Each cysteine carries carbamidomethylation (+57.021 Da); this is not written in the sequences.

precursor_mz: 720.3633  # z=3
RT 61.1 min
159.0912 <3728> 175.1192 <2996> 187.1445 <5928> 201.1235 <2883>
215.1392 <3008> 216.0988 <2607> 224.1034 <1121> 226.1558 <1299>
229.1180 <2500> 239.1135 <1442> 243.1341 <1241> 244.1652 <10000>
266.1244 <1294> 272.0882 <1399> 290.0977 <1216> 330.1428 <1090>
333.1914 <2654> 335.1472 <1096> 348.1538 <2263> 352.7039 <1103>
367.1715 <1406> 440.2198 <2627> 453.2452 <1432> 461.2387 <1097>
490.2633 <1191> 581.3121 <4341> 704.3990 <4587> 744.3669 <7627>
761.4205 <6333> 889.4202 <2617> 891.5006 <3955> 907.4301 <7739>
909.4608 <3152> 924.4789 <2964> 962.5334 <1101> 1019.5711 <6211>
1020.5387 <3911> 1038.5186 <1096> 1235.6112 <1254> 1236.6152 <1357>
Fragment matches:
244.1652	y2
704.3990	y6
352.7039	y6^2
761.4205	y7
924.4789	y8
1038.5186	y9
215.1392	b2
453.2452	b4
744.3669	b6
907.4301	b7
1235.6112	b10
226.1558	y2-H2O
889.4202	b7-H2O
187.1445	a2
216.0988	internal-TN
239.1135	internal-TH
266.1244	internal-HQ
330.1428	internal-PSY-H2O
348.1538	internal-PSY
367.1715	internal-THQ
440.2198	internal-YYI
461.2387	internal-PSYL
1236.6152	b10 iso1
Best candidate: TITHQYYITNYGPSYLPK (firm)
Modifications: none; Monoisotopic mass: 2158.0735 Da; Share of listed intensity explained: 62%; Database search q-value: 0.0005; Order not shown by the fragments: T1-I2, T3-H4, Q5-Y6, I8-T9, P13-L16, P17-K18

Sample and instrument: Source species: Dreissena polymorpha. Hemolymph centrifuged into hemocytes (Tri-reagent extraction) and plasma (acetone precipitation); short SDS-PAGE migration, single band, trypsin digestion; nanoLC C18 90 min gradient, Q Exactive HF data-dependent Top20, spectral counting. The digestion used trypsin. Tandem mass spectra were obtained on Q Exactive HF.